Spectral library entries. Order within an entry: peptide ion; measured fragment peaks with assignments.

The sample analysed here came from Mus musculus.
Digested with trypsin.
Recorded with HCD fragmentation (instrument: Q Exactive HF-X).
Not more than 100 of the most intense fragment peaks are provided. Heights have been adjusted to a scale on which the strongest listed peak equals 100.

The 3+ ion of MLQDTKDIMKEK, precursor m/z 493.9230
104.053/34 (M immonium)
110.072/19
120.081/25
129.102/100 (y1-H2O)
136.076/33
147.113/25 (y1)
209.092/17
217.137/55 (a2)
226.119/17
252.179/11
258.144/10 (y2-H2O)
274.188/13
300.345/2
351.246/2
358.212/3
359.193/3
371.227/2
376.219/5
437.775/9
442.764/14
485.275/12
535.291/7 (y4)
554.286/5 (y9^2)
571.239/3
573.350/3
588.370/4
609.313/11 (y10-H2O^2)
609.808/19 (y10-NH3^2)
618.311/9
674.859/15 (y11^2)
716.346/3
728.426/4
746.440/43
761.387/7
763.402/11 (y6)
801.433/6
811.410/6
872.464/4
873.452/9
874.302/6
902.293/2
910.469/2
963.536/2
992.544/4 (y8)
1089.543/2
1107.561/5 (y9)
Estimated confidence: 99%

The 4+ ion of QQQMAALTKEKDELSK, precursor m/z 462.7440
129.102/58 (y1-H2O)
130.087/15 (y1-NH3)
136.076/25
147.113/28 (y1)
173.092/17
175.119/17
226.155/18
234.145/14 (y2)
239.114/25 (b2-H2O)
240.097/14 (b2-NH3)
244.166/100
350.219/9
359.028/45
367.172/19 (b3-H2O)
368.156/13 (b3-NH3)
385.184/12 (b3)
429.088/24
470.274/21
525.612/8
539.292/23 (y9^2)
545.348/9
595.834/19 (y10^2)
631.354/26 (y11^2)
652.414/49
680.408/86
687.415/34
719.392/7 (y6)
736.483/3
751.421/4
760.431/3
792.425/4
795.481/4
812.419/2
830.427/4 (y7-H2O)
844.442/3
848.436/11 (y7)
859.508/3
931.469/2
932.458/1
957.515/1
976.527/5 (y8)
1028.550/1
1044.548/1
1077.569/2 (y9)
1099.574/1
Estimated confidence: 99%

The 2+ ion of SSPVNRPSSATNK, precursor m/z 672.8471
129.103/55 (y1-H2O)
145.050/35
147.076/17 (a2)
147.113/23 (y1)
163.060/19
175.072/13 (b2)
215.082/22
226.120/10
244.130/9 (a3)
247.041/15
251.151/8
261.156/22 (y2)
348.506/20
348.841/14
349.072/29
349.194/100
349.527/50
362.205/11 (y3)
409.401/5
455.743/6
465.251/4
487.757/5 (y9^2)
521.787/14
577.304/19 (y11-NH3^2)
585.817/50 (y11^2)
663.827/20
704.355/5 (y7)
792.427/4
793.437/5
957.464/4 (y9-NH3)
958.469/5 (y9-NH3 M+1)
974.499/10 (y9)
983.487/10 (b10)
1056.537/7 (y10-NH3)
1061.562/4
1065.846/4
1084.535/10 (b11)
1170.614/10 (y11)
1198.587/7 (b12)
1199.574/7
Estimated confidence: 99%